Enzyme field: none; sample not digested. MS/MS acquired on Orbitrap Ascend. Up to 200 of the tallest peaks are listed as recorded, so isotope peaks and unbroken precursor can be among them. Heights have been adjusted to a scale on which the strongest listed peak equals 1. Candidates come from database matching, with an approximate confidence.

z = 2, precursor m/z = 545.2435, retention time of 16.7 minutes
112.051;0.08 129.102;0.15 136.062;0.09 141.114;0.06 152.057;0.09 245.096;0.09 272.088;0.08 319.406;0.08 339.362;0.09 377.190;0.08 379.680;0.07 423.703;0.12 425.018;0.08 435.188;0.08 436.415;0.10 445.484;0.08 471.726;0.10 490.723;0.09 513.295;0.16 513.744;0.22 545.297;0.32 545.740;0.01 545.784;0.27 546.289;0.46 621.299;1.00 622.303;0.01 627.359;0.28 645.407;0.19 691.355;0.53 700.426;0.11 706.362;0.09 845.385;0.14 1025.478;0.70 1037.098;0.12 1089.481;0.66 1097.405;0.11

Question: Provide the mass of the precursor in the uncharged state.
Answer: 1088.472 Da, which is the difference m/z − 1.00728 multiplied by 2.

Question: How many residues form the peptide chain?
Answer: Residue count: 9.

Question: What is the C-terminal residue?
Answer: Tyrosine, i.e. Y.

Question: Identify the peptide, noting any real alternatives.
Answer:
1. M(+15.99)PSHPDRAY (prob. 0.99)

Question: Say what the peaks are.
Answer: y5 at 621.299, p at 1089.481, y7 at 845.385, y8++ at 471.726, b2 at 245.096, y6++ at 379.680, y5 13C at 622.303

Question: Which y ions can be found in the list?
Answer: y5, y6, y7 and y8.